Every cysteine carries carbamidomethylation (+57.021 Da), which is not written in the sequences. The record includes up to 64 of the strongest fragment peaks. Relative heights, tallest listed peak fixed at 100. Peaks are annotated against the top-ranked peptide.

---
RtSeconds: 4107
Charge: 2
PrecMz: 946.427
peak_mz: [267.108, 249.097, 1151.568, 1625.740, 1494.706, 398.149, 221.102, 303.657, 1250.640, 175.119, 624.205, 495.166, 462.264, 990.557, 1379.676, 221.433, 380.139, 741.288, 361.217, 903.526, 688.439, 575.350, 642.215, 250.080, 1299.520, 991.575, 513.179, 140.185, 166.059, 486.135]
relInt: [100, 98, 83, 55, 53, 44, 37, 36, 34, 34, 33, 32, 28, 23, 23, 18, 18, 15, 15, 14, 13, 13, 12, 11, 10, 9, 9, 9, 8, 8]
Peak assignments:
  175.119 y(1)
  249.097 b(2)-H2O
  267.108 b(2)
  361.217 y(3)
  380.139 b(3)-H2O
  398.149 b(3)
  462.264 y(4)
  495.166 b(4)-H2O
  513.179 b(4)
  575.350 y(5)
  624.205 b(5)-H2O
  642.215 b(5)
  688.439 y(6)
  741.288 b(6)
  1151.568 y(10)
  1250.640 y(11)
  1299.520 b(11)-H2O
  1379.676 y(12)
  1494.706 y(13)
  1625.740 y(14)
Ranked matches: {"EHMDEVCSSQ[Deamidated]LLTSVR": 0.90}
PTMs: deamidation on Q10
Monoisotopic mass: 1890.8452 Da
Matched intensity: 81%
Backbone bonds with an ion: 10 of 15
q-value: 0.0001
Source protein: Pericentriolar material 1 protein (PCM1, Q15154)
Location: 1610-1625
Protein's organism: Homo sapiens

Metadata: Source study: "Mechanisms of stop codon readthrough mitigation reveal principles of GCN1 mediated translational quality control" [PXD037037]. Species listed for the study: Caenorhabditis elegans and Homo sapiens. Protein cleavage by trypsin. Note that the data were acquired on Q Exactive HF with HCD fragmentation.